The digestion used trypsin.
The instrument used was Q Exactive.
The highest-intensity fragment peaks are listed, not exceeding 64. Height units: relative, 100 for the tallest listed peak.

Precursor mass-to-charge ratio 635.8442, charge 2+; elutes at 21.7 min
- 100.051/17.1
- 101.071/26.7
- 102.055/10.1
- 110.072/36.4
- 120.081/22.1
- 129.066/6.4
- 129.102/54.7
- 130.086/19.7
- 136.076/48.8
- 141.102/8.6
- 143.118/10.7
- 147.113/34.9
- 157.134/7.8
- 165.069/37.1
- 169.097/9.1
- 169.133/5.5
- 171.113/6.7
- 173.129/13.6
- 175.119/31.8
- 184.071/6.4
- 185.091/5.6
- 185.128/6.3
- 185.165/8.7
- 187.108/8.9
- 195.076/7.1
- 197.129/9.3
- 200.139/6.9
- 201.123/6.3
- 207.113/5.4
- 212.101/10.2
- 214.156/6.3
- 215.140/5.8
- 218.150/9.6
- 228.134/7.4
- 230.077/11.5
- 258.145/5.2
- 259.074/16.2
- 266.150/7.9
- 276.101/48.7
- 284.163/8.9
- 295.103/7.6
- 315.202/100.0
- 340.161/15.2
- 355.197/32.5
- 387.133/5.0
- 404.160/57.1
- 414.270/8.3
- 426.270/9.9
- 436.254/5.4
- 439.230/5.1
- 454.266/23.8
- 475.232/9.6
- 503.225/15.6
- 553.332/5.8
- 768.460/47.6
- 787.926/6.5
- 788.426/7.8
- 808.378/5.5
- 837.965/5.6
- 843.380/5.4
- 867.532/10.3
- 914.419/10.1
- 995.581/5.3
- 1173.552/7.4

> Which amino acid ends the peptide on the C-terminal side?
The residue is lysine (K).

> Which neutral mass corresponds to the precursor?
1269.674 Da, where the mass equals 2 times (m/z − 1.00728).

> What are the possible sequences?
1) M(ox)QQVPSVAVPAK [confident, 99%]

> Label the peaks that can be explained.
  101.071 imm Q
  129.102 y1-18
  130.086 y1-17
  147.113 y1
  200.139 y2-18
  201.123 y2-17
  212.101 b2-64
  218.150 y2
  258.145 int SVA
  259.074 b2-17
  266.150 int VPS-18
  276.101 b2
  284.163 int VPS
  315.202 y3
  340.161 b3-64
  355.197 int PSVA
  387.133 b3-17
  404.160 b3
  414.270 y4
  439.230 b4-64
  454.266 int PSVAV
  475.232 a4
  503.225 b4
  768.460 y8
  867.532 y9
  995.581 y10

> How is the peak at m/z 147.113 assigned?
The peak at m/z 147.113 is assigned to y1, which represents the last residue (K), charge 1+.

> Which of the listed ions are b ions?
b2, b3 and b4.

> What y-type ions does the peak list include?
y1, y2, y3, y4, y8, y9 and y10.